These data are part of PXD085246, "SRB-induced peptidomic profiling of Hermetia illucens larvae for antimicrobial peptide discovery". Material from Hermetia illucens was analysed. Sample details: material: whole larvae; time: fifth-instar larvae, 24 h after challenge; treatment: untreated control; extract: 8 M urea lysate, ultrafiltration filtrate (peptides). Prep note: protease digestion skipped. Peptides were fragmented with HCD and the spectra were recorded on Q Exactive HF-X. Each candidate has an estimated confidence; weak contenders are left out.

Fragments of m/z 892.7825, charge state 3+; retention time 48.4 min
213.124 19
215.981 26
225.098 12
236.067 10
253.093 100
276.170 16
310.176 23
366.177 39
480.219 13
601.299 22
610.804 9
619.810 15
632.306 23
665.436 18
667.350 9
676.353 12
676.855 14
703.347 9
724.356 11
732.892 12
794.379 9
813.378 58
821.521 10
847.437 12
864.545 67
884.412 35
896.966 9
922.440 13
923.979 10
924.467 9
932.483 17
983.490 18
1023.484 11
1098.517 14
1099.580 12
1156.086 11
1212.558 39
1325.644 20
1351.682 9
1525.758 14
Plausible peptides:
- DHINKDAQTKSLINDVAPDGSFKY [confident, 99%]
Formula: C117H182N32O40; Calculated monoisotopic mass: 2675.3191 Da; Explained intensity: 76%; Bonds covered: 16 of 23; Species: Hermetia illucens
Annotated peaks:
a2 225.098
b2 253.093
int FK 276.170
y2 310.176
b3 366.177
b4 480.219
y5 601.299
b11-H2O 2+ 610.804
b11 2+ 619.810
int PDGSFK 632.306
b12-H2O 2+ 667.350
b12 2+ 676.353
b12 2+ isotope 676.855
b13 2+ 732.892
b7 794.379
y7 813.378
b15 2+ 847.437
y8 884.412
b16 2+ 896.966
b8 922.440
b17-NH3 2+ 923.979
b17 2+ 932.483
y9 983.490
b9 1023.484
y10 1098.517
y21 2+ 1156.086
y11 1212.558
y12 1325.644
b12 1351.682
y14 1525.758